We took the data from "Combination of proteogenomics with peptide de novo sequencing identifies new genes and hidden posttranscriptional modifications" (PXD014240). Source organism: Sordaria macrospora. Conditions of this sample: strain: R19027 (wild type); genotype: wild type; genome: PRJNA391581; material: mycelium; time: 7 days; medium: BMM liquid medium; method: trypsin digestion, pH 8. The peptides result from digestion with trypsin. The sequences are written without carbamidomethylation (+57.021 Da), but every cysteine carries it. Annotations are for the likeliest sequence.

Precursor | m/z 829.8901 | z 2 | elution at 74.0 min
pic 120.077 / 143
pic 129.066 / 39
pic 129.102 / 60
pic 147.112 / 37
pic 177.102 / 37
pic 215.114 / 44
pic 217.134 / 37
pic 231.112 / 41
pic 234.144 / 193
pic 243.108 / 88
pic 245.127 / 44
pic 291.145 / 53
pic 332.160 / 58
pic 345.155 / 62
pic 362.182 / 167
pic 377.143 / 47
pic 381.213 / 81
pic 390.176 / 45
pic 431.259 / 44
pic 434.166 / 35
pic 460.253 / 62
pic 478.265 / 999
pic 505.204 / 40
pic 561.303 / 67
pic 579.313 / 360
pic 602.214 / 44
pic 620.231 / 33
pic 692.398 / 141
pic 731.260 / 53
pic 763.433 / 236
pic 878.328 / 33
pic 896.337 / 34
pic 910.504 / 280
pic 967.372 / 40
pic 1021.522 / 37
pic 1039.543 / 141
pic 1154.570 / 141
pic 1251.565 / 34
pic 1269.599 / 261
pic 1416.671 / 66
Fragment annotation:
147.112 y1
234.144 y2
381.213 y3
478.265 y4
579.313 y5
692.398 y6
763.433 y7
910.504 y8
1039.543 y9
1154.570 y10
1269.599 y11
1416.671 y12
129.066 b2
243.108 b4
390.176 b5
505.204 b6
620.231 b7
896.337 b9
967.372 b10
129.102 y1-H2O
460.253 y4-H2O
561.303 y5-H2O
602.214 b7-H2O
731.260 b8-H2O
878.328 b9-H2O
215.114 a4
362.182 a5
217.134 PF-CO internal
245.127 PF internal
332.160 PFS internal
377.143 GGFD internal
Peptide call: AGGGFDDEFALTPFSK
Posterior probability: 99%
Alternative assignments: none
Mods: none
Chemical formula: C76H107N17O25
Precursor error: +2.0 ppm
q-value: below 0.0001
Protein's organism: Sordaria macrospora
Neutral mass: 1657.766 Da
Stretches of unproven order: A1-G2